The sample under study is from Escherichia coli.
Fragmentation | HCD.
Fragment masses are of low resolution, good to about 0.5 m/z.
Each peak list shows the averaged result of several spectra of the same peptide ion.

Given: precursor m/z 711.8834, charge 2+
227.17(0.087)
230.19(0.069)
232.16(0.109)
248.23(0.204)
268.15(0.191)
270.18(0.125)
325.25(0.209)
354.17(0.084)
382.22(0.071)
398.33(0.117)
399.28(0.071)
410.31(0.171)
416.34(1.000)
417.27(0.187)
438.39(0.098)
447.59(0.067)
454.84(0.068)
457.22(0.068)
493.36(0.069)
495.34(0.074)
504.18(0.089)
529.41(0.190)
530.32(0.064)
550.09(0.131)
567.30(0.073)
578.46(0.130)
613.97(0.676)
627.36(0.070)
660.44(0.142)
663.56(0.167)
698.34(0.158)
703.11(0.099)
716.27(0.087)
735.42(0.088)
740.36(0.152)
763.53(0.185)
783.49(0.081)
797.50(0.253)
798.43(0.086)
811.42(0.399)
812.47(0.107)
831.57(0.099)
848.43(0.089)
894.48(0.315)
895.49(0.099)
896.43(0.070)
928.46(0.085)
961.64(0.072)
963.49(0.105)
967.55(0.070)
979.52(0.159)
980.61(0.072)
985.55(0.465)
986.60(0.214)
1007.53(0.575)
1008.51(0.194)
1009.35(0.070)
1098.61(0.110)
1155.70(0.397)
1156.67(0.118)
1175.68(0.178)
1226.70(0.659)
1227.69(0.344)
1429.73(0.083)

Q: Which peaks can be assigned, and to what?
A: 248.23 = y2 +TK; 416.34 = y4 +PA; 529.41 = y5 +L; 660.44 = y6 +M; 797.50 = y7 +H; 928.46 = y8 +M; 985.55 = y9 +G; 493.36 = y9²⁺; 1098.61 = y10 +L; 550.09 = y10²⁺; 1155.70 = y11 +G; 578.46 = y11²⁺; 1226.70 = y12 +A; 613.97 = y12²⁺; 663.56 = y13²⁺ +V; 268.15 = b3 +PVA; 325.25 = b4 +G; 438.39 = b5 +L; 495.34 = b6 +G; 763.53 = b8 +MH; 382.22 = b8²⁺; 894.48 = b9 +M; 1007.53 = b10 +L; 1175.68 = b12 +PA; 230.19 = y2-H2O; 398.33 = y4-H2O; 967.55 = y9-H2O; 410.31 = a5; 735.42 = a8; 703.11 = precursor-H2O²⁺; 417.27 = y4+i; 530.32 = y5+i; 798.43 = y7+i; 895.49 = b9+i; 986.60 = y9+i; 1008.51 = b10+i; 1156.67 = y11+i; 1227.69 = y12+i

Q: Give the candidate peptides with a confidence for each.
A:
#1 PVAGLGMHMLPATK (prob. 99%)

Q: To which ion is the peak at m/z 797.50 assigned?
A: m/z 797.50 is labelled y7, which refers to the last 7 residues (HMLPATK), charge 1+.